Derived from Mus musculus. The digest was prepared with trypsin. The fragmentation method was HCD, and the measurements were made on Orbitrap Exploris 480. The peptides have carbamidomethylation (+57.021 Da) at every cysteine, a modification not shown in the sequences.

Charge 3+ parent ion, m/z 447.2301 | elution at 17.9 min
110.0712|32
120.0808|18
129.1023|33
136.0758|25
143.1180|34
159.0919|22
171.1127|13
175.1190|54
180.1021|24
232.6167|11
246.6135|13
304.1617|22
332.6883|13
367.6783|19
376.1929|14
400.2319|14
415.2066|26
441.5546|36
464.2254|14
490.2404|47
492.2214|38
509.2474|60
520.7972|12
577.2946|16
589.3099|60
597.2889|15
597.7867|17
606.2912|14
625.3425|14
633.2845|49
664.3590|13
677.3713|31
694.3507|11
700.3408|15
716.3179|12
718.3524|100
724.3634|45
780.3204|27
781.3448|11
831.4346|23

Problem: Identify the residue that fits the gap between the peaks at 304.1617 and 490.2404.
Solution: With a residue mass of 186.0793, tryptophan (W) matches the gap of 186.0787.

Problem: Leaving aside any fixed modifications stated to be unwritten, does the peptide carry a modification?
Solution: No, none to report.

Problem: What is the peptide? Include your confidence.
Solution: KENHIEVWER (very high, 99%)

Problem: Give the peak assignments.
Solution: 718.3524 y_5; 589.3099 y_4; 509.2474 b_4; 175.1190 y_1; 490.2404 y_3; 492.2214 b_4-NH3; 441.5546 precursor-NH3³⁺; 110.0712 immonium H; 831.4346 y_6; 159.0919 immonium W; 304.1617 y_2; 367.6783 b_6-NH3²⁺; 597.7867 y_9-NH3²⁺; 597.2889 y_9-H2O²⁺; 700.3408 y_5-H2O; 606.2912 y_9²⁺; 376.1929 b_6²⁺; 246.6135 b_4-NH3²⁺

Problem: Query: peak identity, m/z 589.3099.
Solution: Identity of m/z 589.3099: y_4 - the last 4 residues (VWER), charge 1+.

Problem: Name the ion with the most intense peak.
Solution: m/z 718.3524 corresponds to y_5, i.e. the last 5 residues (EVWER), charge 1+.

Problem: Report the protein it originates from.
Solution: Alpha-galactosidase A (Gla, P51569), residues 333 to 342.